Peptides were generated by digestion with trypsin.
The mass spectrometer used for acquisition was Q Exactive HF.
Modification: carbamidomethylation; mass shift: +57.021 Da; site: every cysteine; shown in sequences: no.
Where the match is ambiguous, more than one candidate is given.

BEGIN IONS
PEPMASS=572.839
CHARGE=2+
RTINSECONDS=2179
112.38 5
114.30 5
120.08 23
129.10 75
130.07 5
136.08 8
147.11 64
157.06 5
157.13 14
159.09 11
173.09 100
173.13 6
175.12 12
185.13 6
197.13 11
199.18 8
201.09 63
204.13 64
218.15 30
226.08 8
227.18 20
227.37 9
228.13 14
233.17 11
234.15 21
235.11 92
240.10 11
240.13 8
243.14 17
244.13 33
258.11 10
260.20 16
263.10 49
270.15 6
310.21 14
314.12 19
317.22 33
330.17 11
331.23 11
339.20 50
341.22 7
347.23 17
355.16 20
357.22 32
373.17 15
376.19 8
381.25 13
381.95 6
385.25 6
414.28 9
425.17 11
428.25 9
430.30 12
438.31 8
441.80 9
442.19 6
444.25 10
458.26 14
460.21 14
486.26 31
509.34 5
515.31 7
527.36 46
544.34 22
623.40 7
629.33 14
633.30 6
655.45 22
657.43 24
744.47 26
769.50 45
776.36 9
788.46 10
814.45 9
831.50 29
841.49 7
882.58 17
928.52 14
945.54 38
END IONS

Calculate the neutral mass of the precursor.
With 1.00728 as the proton mass, (m/z − 1.00728) × 2 = 1143.663 Da.

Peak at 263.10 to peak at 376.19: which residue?
Gap: 113.09 | Match: leucine or isoleucine (L/I) | Residue mass: 113.08

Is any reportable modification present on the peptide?
No.

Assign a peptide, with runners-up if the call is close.
DFINKPVLAK (99%)

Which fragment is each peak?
{"imm(F)": 120.08, "y1-H2O": 129.10, "y1": 147.11, "y2": 218.15, "a2": 235.11, "b2": 263.10, "internal PVL": 310.21, "y3": 331.23, "b3": 376.19, "internal PVLA": 381.25, "y7²⁺": 385.25, "y4": 430.30, "internal KPVL": 438.31, "y8²⁺": 441.80, "y5": 527.36, "y6": 655.45, "y7": 769.50, "b7": 814.45, "y8": 882.58}

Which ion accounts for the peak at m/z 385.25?
mz=385.25; ion=y7²⁺; description=the last 7 residues (NKPVLAK), charge 2+

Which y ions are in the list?
y1, y2, y3, y4, y5, y6, y7 and y8.

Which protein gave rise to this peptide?
Phospholipase D1 (PLD1, Q13393), residues 1018 to 1027.